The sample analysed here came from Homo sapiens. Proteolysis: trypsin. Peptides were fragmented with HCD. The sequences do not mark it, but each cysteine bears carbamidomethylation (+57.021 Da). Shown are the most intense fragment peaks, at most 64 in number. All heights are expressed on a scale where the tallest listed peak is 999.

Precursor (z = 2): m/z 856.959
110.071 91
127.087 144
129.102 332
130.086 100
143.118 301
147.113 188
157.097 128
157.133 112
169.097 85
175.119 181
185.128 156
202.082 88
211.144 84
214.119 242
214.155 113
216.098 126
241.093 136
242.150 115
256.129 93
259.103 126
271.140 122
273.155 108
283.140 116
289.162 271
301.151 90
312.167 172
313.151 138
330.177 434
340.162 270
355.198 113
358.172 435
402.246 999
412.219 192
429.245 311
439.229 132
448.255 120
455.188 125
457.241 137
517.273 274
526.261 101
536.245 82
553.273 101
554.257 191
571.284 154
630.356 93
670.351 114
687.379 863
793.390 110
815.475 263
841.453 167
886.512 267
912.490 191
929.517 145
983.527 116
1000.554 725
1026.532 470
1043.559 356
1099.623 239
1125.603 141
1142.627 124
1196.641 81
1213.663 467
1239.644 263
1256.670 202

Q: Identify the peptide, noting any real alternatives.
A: VGGSGVNVNAK(carb)GLDLGGR
Conf.: 99%

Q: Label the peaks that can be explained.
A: 129.102 a2, 157.097 b2, 175.119 y1, 202.082 int(GGS), 214.119 b3, 259.103 int(GGSG), 271.140 int(GVN), 273.155 a4, 283.140 b4-H2O, 289.162 y3, 301.151 b4, 330.177 a5, 340.162 b5-H2O, 358.172 b5, 402.246 y4, 429.245 a6, 439.229 b6-H2O, 457.241 b6, 517.273 y5, 553.273 b7-H2O, 554.257 b7-NH3, 571.284 b7, 630.356 y6, 670.351 b8, 687.379 y7, 841.453 y8-NH3, 912.490 y9-NH3, 929.517 y9, 1026.532 b11, 1043.559 y10, 1125.603 y11-NH3, 1142.627 y11, 1196.641 b13, 1239.644 y12-NH3, 1256.670 y12

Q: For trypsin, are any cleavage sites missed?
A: Missed cleavages: none.